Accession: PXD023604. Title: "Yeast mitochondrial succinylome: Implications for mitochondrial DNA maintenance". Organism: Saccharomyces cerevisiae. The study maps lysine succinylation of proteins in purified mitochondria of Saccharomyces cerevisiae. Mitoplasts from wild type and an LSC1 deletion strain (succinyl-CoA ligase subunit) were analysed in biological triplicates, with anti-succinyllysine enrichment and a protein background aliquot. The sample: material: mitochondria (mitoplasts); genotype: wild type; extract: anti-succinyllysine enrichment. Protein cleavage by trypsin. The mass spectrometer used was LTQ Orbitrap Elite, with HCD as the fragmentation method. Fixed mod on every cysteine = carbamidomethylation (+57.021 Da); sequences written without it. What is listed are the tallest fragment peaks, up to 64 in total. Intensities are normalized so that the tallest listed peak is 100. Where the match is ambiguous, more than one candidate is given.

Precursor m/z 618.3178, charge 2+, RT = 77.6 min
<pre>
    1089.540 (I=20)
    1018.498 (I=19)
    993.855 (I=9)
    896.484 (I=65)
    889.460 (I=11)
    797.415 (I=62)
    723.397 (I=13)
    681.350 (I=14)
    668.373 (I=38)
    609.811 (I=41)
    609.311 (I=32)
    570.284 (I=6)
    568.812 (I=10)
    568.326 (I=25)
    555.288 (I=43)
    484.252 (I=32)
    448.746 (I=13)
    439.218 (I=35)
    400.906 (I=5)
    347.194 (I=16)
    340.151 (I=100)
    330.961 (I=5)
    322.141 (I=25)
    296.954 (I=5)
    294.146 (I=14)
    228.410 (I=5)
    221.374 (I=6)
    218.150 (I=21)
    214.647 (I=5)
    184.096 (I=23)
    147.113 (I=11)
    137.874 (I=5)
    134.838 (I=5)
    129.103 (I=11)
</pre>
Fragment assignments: y1-H2O 129.103; y1 147.113; y2 218.150; b2-H2O 322.141; b2 340.151; y3 347.194; b3 439.218; y8 2+ 448.746; y4 484.252; y5 555.288; prec-H2O 2+ 609.311; prec-NH3 2+ 609.811; y6 668.373; b5 681.350; y7 797.415; y8 896.484; b8 1018.498
Hits:
#1 [Gln->pyro-Glu]-QK[Succinyl]VELAHEAK, probability 99%
PTMs: cyclisation to pyroglutamate on the N-terminus and succinylation on K2
Chemical formula: C54H86N14O19
Calculated mass: 1234.6194 Da
Explained intensity: 77%
Backbone bonds with an ion: 8 of 9
Protein: ATP synthase subunit 4, mitochondrial (ATP4, P05626)
Protein positions: 177-186
Species: Saccharomyces cerevisiae
Order not shown by the fragments: Q1-K2